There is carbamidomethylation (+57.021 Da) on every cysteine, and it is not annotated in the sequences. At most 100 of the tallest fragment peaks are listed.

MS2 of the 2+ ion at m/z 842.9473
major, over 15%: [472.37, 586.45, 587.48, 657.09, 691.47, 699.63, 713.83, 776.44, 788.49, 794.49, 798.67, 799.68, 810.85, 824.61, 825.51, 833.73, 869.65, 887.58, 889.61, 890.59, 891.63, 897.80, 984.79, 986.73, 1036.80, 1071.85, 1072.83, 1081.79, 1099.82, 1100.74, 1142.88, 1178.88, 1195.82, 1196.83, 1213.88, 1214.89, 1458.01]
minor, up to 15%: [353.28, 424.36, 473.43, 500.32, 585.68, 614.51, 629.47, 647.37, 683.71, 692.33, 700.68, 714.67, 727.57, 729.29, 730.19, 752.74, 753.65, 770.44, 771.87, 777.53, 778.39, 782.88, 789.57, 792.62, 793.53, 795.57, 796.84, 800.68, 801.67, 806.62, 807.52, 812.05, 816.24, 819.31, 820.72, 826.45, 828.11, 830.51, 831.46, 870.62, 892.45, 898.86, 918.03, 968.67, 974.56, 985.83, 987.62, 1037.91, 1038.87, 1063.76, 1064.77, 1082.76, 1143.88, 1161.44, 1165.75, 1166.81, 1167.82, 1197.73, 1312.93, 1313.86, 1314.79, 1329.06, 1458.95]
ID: VQEGEASSVVLNPSIR, high, 99%
Elemental formula: C71H121N21O26
Precursor mass error: +0.5 ppm
Explained intensity: 57%
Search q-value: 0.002
From protein: Uncharacterized protein (SELMODRAFT_437606, D8QNB7)
Residues: 557-572
Organism: Selaginella moellendorffii
Observed mass: 1683.880 Da
Order taken from the database: V1-Q2, G4-E5, P13-R16
Interpreted peaks:
- 472.37: y4
- 473.43: y4 isotope
- 586.45: y5
- 587.48: y5 isotope
- 614.51: b6
- 699.63: y6
- 700.68: y6 isotope
- 770.44: b8-H2O
- 788.49: b8
- 789.57: b8 isotope
- 798.67: y7
- 799.68: y7 isotope
- 833.73: parent-H2O++
- 869.65: b9-H2O
- 887.58: b9
- 897.80: y8
- 898.86: y8 isotope
- 968.67: b10-H2O
- 984.79: y9
- 985.83: y9 isotope
- 986.73: b10
- 987.62: b10 isotope
- 1071.85: y10
- 1072.83: y10 isotope
- 1081.79: b11-H2O
- 1099.82: b11
- 1100.74: b11 isotope
- 1142.88: y11
- 1143.88: y11 isotope
- 1195.82: b12-H2O
- 1196.83: b12-H2O isotope
- 1213.88: b12
- 1214.89: b12 isotope
- 1329.06: y13
- 1458.01: y14
- 1458.95: y14 isotope

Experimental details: Species of origin: Selaginella moellendorffii. The peptides result from digestion with trypsin. What were the spectra measured on? Orbitrap Fusion Lumos. Fragments were measured at unit resolution, so match them within 0.5 m/z.